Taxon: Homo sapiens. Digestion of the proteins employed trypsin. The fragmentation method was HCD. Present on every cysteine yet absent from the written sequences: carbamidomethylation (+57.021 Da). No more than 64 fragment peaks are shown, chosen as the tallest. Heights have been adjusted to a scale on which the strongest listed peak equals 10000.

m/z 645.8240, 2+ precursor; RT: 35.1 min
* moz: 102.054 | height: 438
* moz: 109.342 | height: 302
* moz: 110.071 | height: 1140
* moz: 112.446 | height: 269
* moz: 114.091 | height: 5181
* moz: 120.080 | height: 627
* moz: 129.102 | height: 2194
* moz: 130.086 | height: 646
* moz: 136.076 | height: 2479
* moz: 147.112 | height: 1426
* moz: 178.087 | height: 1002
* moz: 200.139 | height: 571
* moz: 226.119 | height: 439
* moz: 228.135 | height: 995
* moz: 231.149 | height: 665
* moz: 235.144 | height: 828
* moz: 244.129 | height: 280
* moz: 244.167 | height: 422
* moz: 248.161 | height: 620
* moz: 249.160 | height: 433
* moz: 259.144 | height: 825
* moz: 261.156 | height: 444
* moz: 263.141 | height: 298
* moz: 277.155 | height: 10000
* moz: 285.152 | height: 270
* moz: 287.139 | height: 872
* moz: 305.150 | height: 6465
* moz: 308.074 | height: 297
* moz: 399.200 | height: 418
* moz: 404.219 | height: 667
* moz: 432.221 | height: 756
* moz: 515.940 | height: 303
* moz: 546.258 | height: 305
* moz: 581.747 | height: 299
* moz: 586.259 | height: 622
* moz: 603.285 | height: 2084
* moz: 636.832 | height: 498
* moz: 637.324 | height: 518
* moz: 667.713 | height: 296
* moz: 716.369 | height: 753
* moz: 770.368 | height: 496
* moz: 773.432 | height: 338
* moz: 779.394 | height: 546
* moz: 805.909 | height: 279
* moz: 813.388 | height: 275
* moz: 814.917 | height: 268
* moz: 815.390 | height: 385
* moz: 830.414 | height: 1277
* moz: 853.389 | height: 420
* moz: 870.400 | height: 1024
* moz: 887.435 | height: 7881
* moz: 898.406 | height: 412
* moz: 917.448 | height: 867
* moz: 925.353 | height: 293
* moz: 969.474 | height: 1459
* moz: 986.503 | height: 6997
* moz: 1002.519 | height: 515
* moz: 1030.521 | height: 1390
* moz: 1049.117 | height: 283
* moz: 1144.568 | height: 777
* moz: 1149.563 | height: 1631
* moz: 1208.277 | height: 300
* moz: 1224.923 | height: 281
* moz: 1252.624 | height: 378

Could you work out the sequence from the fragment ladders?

The precursor at m/z 645.8240, charge 2+, has a neutral mass of 1289.633 Da.

y series, C-terminal end first, starting from the mass of water plus a proton (19.018):
y1 147.112: +128.094 = K
y2 261.156: +114.044 = N
y4 432.221: +171.065 = a gap (could be G + N, in either order)
y5 546.258: +114.037 = N
y6 603.285: +57.027 = G
y7 716.369: +113.084 = L/I
y8 830.414: +114.045 = N
y9 887.435: +57.021 = G
y10 986.503: +99.068 = V
y11 1149.563: +163.060 = Y
Remaining mass between the last y ion and MH+: 141.08 = V with the terminal +42.01

b series | from N-terminus | start H+ (1.007):
b(n) 305.150: +304.143 = a gap, left open
b(n) 404.219: +99.069 = V

These steps get as far as [Acetyl]-VYVGNLGN<gap 171.065>NK, leaving the gaps open. L is written for L/I.

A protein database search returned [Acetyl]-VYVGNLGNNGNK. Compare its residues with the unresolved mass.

171.065 = NG (calculated 171.064)
Peptide mass: 1289.636 Da (calculated).

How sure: 99%
Fragment annotation: 114.09 a1, 129.10 y1-H2O, 130.09 y1-NH3, 136.08 immonium Y, 147.11 y1, 200.14 int(NL-CO), 228.14 int(NL), 235.14 int(YV-CO), 244.13 y2-NH3, 261.16 y2, 263.14 int(YV), 277.16 a2, 287.14 b2-H2O, 305.15 b2, 399.20 int(NLGN), 404.22 b3, 432.22 y4, 546.26 y5, 586.26 y6-NH3, 603.29 y6, 716.37 y7, 813.39 y8-NH3, 830.41 y8, 870.40 y9-NH3, 887.44 y9, 969.47 y10-NH3, 986.50 y10, 1149.56 y11